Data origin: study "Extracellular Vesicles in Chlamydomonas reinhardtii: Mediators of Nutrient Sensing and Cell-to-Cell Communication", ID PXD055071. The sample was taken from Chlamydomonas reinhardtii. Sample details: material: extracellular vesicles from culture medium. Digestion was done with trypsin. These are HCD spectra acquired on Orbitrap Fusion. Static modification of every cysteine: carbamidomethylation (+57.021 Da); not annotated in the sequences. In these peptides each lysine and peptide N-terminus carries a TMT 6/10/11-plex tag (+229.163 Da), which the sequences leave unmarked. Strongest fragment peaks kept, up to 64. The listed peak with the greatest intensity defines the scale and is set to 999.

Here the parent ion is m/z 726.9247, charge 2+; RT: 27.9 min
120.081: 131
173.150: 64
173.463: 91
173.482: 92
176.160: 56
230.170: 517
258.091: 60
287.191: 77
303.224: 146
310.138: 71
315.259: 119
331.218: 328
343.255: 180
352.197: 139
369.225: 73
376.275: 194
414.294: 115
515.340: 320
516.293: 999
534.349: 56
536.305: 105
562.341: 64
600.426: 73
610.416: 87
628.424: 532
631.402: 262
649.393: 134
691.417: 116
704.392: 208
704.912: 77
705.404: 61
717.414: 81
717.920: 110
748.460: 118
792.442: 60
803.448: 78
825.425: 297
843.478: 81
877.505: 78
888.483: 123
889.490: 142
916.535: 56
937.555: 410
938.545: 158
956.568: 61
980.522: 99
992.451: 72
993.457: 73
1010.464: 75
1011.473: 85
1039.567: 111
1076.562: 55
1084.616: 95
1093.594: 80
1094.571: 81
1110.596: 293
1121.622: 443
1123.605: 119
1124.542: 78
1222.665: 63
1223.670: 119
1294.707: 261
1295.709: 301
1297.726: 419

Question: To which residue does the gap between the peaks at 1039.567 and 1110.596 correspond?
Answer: The gap comes to 71.029. The residue that fits is alanine (A), residue mass 71.037.

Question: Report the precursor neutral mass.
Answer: 1451.835 Da = 2 × (m/z − 1.00728).

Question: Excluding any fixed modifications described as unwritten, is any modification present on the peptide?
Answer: None to report.

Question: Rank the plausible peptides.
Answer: {"IATLPPDFPPR": "very high, 99%"}

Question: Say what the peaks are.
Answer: y3 at 369.225; y4 at 516.293; y7 at 825.425; y9 at 1039.567; y10 at 1110.596; b1 at 343.255; b2 at 414.294; b3 at 515.340; b4 at 628.424; b7 at 937.555; b8 at 1084.616; y3-NH3 at 352.197; b4-H2O at 610.416; a1 at 315.259; a4 at 600.426; precursor-H2O²⁺ at 717.920; PPD internal at 310.138; immonium F at 120.081; intact tag at 230.170